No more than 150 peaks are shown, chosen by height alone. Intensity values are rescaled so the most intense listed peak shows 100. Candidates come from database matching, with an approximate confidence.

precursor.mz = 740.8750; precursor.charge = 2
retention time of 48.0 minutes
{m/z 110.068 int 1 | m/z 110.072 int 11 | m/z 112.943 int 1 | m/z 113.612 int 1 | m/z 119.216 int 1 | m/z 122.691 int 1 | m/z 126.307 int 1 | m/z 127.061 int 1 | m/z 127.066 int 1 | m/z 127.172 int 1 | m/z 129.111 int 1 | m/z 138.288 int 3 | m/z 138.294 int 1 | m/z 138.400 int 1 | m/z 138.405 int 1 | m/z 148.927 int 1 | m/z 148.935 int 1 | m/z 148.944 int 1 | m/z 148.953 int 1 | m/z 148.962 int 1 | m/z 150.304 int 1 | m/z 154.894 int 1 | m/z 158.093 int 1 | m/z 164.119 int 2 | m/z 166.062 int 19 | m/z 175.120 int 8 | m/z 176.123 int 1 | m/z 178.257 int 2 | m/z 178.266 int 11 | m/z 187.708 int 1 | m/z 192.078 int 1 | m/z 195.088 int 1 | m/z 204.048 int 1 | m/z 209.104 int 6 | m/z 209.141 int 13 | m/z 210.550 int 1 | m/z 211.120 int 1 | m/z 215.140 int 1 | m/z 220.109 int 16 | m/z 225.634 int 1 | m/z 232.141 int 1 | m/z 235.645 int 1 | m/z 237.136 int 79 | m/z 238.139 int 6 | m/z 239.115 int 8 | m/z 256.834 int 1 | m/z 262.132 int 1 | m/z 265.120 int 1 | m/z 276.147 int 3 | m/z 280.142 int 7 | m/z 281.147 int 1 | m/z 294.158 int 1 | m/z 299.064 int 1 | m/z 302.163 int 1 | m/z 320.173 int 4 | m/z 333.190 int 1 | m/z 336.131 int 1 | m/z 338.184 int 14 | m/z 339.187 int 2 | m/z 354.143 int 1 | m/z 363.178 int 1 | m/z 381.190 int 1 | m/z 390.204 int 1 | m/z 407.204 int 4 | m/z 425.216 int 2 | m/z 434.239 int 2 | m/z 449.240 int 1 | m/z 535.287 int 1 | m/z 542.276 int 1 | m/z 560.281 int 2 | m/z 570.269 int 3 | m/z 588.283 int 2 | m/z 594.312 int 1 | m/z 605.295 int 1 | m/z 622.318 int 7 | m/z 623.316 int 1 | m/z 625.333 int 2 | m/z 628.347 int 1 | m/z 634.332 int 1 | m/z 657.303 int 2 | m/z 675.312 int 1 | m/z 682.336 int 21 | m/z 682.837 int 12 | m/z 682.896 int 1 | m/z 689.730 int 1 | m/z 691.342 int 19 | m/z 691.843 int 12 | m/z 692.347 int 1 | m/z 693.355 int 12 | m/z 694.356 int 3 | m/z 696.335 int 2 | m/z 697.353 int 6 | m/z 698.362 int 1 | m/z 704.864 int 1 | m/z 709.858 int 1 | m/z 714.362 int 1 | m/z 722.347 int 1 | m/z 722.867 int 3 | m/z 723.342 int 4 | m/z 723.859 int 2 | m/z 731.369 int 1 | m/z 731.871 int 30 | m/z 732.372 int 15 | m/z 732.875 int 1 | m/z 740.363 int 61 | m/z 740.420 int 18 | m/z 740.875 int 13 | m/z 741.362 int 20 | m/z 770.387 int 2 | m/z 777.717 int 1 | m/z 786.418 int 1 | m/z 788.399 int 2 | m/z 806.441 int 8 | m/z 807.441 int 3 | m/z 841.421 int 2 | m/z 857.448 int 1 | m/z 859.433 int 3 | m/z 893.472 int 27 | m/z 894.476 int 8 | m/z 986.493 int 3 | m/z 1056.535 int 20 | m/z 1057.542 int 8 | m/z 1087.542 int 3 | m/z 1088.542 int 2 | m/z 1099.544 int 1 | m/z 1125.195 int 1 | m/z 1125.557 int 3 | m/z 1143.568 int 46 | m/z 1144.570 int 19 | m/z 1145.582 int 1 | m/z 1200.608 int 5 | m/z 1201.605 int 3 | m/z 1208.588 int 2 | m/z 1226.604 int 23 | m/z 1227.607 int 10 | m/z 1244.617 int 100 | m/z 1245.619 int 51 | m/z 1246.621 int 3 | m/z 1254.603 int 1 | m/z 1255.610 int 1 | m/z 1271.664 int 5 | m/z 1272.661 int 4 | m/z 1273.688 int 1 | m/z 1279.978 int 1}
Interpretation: VHTSYSLASTTTGR (0.99)
Elemental formula: C62H101N19O23; Monoisotopic mass: 1479.7318 Da; Error: +2.5 ppm; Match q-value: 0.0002; Protein's organism: Rhizobium etli; Stretches of unproven order: none
Peak assignments:
mz,ion
175.120,y1
232.141,y2
333.190,y3
434.239,y4
535.287,y5
622.318,y6
693.355,y7
806.441,y8
893.472,y9
1056.535,y10
1143.568,y11
1244.617,y12
691.342,y13++
237.136,b2
338.184,b3
425.216,b4
588.283,b5
675.312,b6
788.399,b7
859.433,b8
158.093,y1-NH3
605.295,y6-NH3
1125.557,y11-H2O
1226.604,y12-H2O
682.336,y13-H2O++
320.173,b3-H2O
407.204,b4-H2O
570.269,b5-H2O
657.303,b6-H2O
770.387,b7-H2O
841.421,b8-H2O
209.141,a2
560.281,a5
731.871,p-H2O++
740.875,p++
211.120,internal HT-CO
239.115,internal HT
110.072,Imm-H
176.123,y1 13C
238.139,b2 13C
339.187,b3 13C
623.316,y6 13C
682.837,y13-H2O++ 13C
691.843,y13++ 13C
692.347,y13++ 13C2
694.356,y7 13C
732.372,p-H2O++ 13C
732.875,p-H2O++ 13C2
807.441,y8 13C
894.476,y9 13C
1057.542,y10 13C
1144.570,y11 13C
1145.582,y11 13C2
1227.607,y12-H2O 13C
1245.619,y12 13C
1246.621,y12 13C2

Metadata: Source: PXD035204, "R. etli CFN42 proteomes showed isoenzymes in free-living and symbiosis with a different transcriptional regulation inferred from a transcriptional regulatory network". Sample origin: Rhizobium etli CFN 42. Cleaved with trypsin. Data were collected with HCD fragmentation on LTQ.